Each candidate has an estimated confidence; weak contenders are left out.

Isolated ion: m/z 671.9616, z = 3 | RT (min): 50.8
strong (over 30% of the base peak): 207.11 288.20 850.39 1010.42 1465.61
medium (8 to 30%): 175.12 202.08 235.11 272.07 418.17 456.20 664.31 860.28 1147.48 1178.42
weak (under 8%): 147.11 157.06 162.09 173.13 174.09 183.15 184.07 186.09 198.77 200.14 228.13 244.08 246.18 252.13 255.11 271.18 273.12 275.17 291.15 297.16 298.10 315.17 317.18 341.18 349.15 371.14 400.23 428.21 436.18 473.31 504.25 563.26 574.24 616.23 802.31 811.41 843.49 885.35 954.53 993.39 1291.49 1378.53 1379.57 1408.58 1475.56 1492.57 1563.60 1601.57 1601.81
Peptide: YANSIGGGFHC(cam)WTC(cam)DIR
Reliability: very strong, 99%
Runners-up: -
Mods: carbamidomethylation on C11 and carbamidomethylation on C14 | Formula: C87H124N26O26S2 | Monoisotopic mass: 2012.8622 Da | Backbone bonds with an ion: 12 of 16 | Measured neutral mass: 2012.863 Da | Stretches of unproven order: Y1-A2, G7-F9, C14-D15
Ion assignments: 174.09 (internal NS-CO); 175.12 (y1); 184.07 (internal NS-H2O); 186.09 (internal AN); 202.08 (internal NS); 207.11 (a2); 228.13 (internal IGG); 235.11 (b2); 255.11 (internal ANS-H2O); 271.18 (y2-NH3); 273.12 (internal ANS); 288.20 (y2); 297.16 (internal NSI-H2O); 298.10 (internal HC(cam)); 315.17 (internal NSI); 349.15 (b3); 418.17 (b4-H2O); 436.18 (b4); 563.26 (y4); 574.24 (y8++); 664.31 (y5); 850.39 (y6); 993.39 (y7-NH3); 1010.42 (y7); 1147.48 (y8); 1408.58 (y11); 1465.61 (y12)

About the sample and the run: The material is from Schistosoma mansoni. Sample details: material: esophageal fragment; time: adult, 45 days after mouse infection. Cleavage enzyme: trypsin.